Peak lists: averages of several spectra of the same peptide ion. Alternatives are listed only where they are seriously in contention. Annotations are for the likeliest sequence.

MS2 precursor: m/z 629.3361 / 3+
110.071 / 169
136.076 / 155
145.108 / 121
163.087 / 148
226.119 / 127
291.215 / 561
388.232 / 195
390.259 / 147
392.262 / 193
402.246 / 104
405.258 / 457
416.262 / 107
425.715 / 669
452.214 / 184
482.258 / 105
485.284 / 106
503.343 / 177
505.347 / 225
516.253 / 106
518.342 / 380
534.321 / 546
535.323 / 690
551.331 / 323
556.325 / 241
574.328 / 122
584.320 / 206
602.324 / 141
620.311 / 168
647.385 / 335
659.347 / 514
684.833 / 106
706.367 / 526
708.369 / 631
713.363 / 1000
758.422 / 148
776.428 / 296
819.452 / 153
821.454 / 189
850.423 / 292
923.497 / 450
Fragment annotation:
291.215	y1 +K(+144.10)
405.258	y2 +N
518.342	y3 +I
647.385	y4 +E
776.428	y5 +E
923.497	y6 +F
584.320	b3 +(+144.10)-LYY
713.363	b4 +E
850.423	b5 +H
425.715	b5^2+
482.258	b6^2+ +I
620.311	b8^2+ +FE
684.833	b9^2+ +E
388.232	y2-NH3
758.422	y5-H2O
556.325	a3
110.071	imm H
136.076	imm Y
145.108	cleaved tag
Rank 1: (+144.10)-LYYEHIFEEINK(+144.10)
Estimated confidence: 0.99
Matched intensity: 53%
Backbone bonds with an ion: 9 of 11

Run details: Sample origin: Plasmodium falciparum. Spectra were acquired by HCD fragmentation.